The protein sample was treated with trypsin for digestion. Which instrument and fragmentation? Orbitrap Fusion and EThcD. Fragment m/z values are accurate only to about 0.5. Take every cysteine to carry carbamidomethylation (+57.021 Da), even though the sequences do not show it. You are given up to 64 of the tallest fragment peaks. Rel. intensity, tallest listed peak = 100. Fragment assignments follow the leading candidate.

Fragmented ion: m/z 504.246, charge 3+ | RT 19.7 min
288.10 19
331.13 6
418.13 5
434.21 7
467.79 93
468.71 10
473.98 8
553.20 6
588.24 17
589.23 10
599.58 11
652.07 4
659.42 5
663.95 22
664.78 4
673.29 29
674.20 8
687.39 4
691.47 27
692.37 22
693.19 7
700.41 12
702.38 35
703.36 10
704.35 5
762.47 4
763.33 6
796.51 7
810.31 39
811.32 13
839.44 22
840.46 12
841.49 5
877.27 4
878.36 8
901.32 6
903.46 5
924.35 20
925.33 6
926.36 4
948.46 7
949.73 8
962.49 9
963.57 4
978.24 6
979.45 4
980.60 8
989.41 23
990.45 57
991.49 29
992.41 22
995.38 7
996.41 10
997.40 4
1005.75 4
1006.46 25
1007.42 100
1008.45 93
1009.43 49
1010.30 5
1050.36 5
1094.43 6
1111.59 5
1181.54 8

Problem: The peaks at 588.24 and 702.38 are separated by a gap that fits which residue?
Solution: The residue mass of asparagine (N) is 114.04, which matches the gap of 114.14.

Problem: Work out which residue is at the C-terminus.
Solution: K = lysine.

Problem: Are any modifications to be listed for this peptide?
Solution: Yes, specifically cyclisation to pyroglutamate on the N-terminus.

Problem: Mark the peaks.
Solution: 434.21: y4; 700.41: y13++; 331.13: z3; 418.13: z4; 588.24: z6; 702.38: z7; 839.44: z8; 599.58: z11++; 663.95: z12++; 673.29: c6; 810.31: c7; 924.35: c8; 1094.43: c10; 1181.54: c11; 691.47: c13++

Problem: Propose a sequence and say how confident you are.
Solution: [Gln->pyro-Glu]-QGESDRHNAVSLSK
ID confidence: confident
Other possibilities: none close

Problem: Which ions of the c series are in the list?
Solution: c6, c7, c8, c10, c11 and c13.